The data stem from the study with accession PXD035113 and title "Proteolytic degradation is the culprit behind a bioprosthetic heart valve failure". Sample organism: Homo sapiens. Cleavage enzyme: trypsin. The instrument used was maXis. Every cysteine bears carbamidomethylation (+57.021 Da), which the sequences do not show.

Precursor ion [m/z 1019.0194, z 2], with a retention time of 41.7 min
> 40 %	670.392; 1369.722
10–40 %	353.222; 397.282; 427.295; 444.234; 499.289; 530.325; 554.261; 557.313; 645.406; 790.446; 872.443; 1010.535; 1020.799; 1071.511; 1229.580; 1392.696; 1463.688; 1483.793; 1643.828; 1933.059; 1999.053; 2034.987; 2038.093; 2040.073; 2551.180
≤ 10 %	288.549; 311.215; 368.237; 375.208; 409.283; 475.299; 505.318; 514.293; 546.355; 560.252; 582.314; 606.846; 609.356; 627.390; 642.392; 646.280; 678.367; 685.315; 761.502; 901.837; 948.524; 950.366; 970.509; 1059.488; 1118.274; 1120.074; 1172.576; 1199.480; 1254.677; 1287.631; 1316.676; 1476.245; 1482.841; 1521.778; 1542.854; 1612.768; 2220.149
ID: LLTVFAYGTYADYLAEAR, probability 0.90
Modifications: none | Cleavages seen: 7 of 17 | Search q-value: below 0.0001
Peak labels:
| m/z | ion |
|---|---|
| 375.208 | y3 |
| 409.283 | b4-H2O |
| 427.295 | b4 |
| 627.390 | b6-H2O |
| 645.406 | b6 |
| 790.446 | b7-H2O |
| 948.524 | b9-H2O |
| 1071.511 | y9 |
| 1172.576 | y10 |
| 1229.580 | y11 |
| 1463.688 | y13 |